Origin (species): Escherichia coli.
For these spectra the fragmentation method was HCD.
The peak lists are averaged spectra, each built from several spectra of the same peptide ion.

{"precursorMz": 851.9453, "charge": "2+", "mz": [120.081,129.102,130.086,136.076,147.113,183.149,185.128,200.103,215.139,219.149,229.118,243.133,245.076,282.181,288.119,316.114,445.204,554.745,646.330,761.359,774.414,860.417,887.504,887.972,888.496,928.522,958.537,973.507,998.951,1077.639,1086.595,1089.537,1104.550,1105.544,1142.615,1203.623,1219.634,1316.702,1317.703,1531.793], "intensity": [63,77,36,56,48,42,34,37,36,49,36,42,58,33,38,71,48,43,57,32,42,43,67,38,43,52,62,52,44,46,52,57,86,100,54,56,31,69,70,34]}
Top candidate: TADVLVMLVDHSQFK
Chance of being right: 0.99
Alternatives: nothing close
Modifications: none; Elemental formula: C76H123N19O23S; Backbone bonds with an ion: 9 of 14; Order taken from the database: T1-D3, H11-F14
Peak assignments: Imm-F 120.081, y1-H2O 129.102, y1-NH3 130.086, y1 147.113, b3 288.119, y5 646.330, y6 761.359, y7 860.417, y8 973.507, y9 1104.550, y9 13C 1105.544, y10 1203.623, y11 1316.702, y11 13C 1317.703